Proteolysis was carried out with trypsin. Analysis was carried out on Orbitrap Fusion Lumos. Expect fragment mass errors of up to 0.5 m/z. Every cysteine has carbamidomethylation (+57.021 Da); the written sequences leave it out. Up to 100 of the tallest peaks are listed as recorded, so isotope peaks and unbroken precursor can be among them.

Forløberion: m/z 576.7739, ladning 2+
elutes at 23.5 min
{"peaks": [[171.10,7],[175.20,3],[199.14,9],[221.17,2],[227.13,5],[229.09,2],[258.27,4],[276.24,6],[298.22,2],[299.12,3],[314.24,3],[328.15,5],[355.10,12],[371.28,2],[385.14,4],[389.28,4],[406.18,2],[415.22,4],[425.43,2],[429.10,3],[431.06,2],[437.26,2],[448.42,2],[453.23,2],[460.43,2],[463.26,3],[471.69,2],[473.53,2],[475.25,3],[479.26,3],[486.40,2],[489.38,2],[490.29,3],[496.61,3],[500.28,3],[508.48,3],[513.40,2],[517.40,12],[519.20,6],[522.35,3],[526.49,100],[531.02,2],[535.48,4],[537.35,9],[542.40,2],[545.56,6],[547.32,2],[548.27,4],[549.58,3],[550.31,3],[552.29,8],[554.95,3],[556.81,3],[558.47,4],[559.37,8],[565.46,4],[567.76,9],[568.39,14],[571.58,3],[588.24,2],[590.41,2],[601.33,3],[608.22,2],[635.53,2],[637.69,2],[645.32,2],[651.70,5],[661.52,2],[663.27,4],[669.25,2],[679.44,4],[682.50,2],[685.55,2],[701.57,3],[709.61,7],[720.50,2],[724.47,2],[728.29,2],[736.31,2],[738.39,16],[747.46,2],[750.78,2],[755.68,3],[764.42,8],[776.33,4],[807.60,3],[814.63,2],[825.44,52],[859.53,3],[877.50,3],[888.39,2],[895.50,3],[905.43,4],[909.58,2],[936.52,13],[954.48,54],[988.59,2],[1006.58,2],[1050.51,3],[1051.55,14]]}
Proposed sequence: TPESGEYIEK
Est. probability: 0.80
Close rivals: TPESGEYLEK 0.20
Neutral mass: 1151.533 Da
Fragment ions, taking the likeliest candidate: a2 at 171.10; b2 at 199.14; y2 at 276.24; b3 at 328.15; y3 at 389.28; b4 at 415.22; y9-H2O^2 at 517.40; y9^2 at 526.49; y4 at 552.29; precursor-H2O^2 at 567.76; b6 at 601.33; y6 at 738.39; b7 at 764.42; y7 at 825.44; b8 at 877.50; y8-H2O at 936.52; y8 at 954.48; b9 at 1006.58; y9 at 1051.55